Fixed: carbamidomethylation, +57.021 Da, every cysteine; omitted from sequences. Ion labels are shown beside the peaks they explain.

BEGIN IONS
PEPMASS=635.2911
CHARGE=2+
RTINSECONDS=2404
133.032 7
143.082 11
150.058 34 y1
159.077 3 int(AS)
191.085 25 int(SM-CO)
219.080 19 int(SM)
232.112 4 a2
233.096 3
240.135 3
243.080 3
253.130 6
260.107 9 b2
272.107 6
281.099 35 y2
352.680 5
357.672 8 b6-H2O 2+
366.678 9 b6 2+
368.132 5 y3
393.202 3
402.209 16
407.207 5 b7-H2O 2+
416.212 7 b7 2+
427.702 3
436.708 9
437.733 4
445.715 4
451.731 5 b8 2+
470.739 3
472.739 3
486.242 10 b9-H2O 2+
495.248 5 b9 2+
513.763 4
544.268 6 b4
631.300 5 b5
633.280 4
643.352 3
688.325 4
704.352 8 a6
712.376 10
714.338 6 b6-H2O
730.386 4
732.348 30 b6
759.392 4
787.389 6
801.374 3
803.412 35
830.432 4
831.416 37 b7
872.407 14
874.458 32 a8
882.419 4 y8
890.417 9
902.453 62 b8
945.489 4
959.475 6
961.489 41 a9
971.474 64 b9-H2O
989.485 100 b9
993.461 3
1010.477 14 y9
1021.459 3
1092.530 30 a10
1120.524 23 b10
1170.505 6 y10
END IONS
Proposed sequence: VCQRSTVASMM
Confidence in the match: 0.99
Competing matches: none in contention
Modified residues: only the fixed ones | Molecular formula: C49H88N16O17S3 | Theoretical neutral mass: 1268.5675 Da | Precursor mass error: +0.1 ppm | Bond coverage: 10 of 10 | Stretches of unproven order: none

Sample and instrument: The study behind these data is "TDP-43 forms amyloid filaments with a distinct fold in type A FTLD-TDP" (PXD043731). Species sampled: Homo sapiens. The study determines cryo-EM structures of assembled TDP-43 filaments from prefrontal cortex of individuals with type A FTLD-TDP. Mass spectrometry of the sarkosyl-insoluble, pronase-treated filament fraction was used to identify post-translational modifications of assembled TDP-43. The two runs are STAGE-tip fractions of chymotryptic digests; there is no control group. Enzymatic digestion was performed using chymotrypsin. MS2 spectra: HCD, acquired on Orbitrap Eclipse.